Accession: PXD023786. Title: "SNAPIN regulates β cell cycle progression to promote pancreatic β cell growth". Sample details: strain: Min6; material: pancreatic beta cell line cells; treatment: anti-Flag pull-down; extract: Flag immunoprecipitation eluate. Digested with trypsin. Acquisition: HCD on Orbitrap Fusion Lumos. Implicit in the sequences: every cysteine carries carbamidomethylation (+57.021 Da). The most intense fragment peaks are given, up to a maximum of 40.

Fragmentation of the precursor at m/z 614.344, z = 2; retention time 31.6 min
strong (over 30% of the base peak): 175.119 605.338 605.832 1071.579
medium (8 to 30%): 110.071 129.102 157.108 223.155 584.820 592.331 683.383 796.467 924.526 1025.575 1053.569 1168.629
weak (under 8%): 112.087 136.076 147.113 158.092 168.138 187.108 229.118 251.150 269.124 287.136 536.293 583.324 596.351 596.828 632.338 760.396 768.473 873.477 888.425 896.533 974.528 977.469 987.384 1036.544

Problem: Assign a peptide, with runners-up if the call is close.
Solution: RPTLQSLQER, 99%

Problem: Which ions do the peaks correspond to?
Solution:
605.832  precursor-NH3++
1071.579  y9
175.119  y1
605.338  precursor-H2O++
1053.569  b9
157.108  y1-H2O
796.467  b7
924.526  b8
683.383  b6
1025.575  a9
974.528  y8
873.477  y7
768.473  a7
596.351  b5
112.087  Imm-R-NH3
536.293  y9++
158.092  y1-NH3
632.338  y5
1036.544  b9-NH3
760.396  y6
287.136  y2-NH3
896.533  a8

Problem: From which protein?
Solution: ArhGAP9 (Arhgap9, Q1HDU4), residues 421 to 430.

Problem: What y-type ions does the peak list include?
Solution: y1, y5, y6, y7, y8 and y9.